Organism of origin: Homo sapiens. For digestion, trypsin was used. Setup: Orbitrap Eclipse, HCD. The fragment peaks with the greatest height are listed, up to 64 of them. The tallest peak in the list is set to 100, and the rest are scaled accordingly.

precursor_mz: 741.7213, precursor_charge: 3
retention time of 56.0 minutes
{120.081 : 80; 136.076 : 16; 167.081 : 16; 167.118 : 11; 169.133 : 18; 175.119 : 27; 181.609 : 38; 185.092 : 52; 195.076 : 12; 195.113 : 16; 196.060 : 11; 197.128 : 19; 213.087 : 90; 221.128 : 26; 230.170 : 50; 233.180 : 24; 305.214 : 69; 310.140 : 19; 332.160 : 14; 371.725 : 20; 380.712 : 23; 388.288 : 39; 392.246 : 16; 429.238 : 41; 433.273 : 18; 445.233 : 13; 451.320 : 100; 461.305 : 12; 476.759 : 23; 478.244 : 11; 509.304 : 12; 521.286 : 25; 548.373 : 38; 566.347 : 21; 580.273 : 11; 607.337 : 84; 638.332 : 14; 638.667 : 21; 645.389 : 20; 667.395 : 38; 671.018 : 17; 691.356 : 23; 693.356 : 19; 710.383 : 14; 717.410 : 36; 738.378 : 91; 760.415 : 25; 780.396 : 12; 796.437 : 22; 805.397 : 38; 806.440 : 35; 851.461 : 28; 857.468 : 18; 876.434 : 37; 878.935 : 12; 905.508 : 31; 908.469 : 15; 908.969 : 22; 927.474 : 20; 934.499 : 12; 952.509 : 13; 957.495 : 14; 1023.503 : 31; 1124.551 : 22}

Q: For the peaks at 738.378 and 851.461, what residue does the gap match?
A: The residue mass of leucine or isoleucine (L/I) is 113.084, which matches the gap of 113.083.

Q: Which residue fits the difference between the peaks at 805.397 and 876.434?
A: That is a gap of 71.037, so it matches alanine (A) (residue mass 71.037).

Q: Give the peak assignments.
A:
imm F: 120.08
y1: 175.12
cleaved tag: 305.21
b1: 392.25
y4: 478.24
b3: 607.34
y7: 691.36
a4: 710.38
b4: 738.38
y8: 805.40
b5: 851.46
y9: 876.43
b6-H2O: 934.50
b6: 952.51
y10: 1023.50
y11: 1124.55

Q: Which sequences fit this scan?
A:
- [TMTpro]-SSQMITFTFANGGVATMR	90%